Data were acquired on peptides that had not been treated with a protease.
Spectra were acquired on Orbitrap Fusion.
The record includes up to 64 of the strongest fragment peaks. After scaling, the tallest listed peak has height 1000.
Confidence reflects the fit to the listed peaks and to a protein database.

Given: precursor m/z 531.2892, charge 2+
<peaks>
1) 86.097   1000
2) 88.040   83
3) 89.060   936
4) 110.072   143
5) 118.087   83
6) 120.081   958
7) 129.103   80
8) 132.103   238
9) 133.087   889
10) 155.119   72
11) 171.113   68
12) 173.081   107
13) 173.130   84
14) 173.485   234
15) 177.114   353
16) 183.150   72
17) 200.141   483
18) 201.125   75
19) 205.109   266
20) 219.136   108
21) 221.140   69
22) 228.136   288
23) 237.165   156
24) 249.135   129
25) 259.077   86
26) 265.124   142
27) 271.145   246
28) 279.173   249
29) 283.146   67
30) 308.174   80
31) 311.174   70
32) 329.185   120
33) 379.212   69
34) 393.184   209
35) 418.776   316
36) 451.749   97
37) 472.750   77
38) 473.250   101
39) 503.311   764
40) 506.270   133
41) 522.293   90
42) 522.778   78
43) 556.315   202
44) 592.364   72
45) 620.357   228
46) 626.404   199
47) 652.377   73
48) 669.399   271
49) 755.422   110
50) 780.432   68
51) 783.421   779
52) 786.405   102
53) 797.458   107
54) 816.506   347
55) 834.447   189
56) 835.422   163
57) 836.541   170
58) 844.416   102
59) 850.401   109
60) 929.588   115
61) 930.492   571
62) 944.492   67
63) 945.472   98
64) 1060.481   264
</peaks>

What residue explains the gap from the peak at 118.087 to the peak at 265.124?
A difference of 147.037 is observed; it matches methionine (M) with oxidation, residue mass 147.035.

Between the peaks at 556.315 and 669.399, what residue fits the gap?
The gap equals 113.084 and corresponds to leucine or isoleucine (L/I), which has a residue mass of 113.084.

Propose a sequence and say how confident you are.
NITNLIQM[+15.9949]V (high)

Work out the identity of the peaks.
86.097 imm. L/I; 118.087 y1; 200.141 a2; 201.125 y2-CH4SO; 228.136 b2; 265.124 y2; 311.174 b3-H2O; 329.185 b3; 393.184 y3; 506.270 y4; 522.778 prec-NH3++; 556.315 b5; 652.377 b6-NH3; 669.399 b6; 780.432 b7-NH3; 797.458 b7; 834.447 y7; 944.492 b8

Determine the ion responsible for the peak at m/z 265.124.
The peak at m/z 265.124 is the ion y2, which here means the last 2 residues (MV), charge 1+.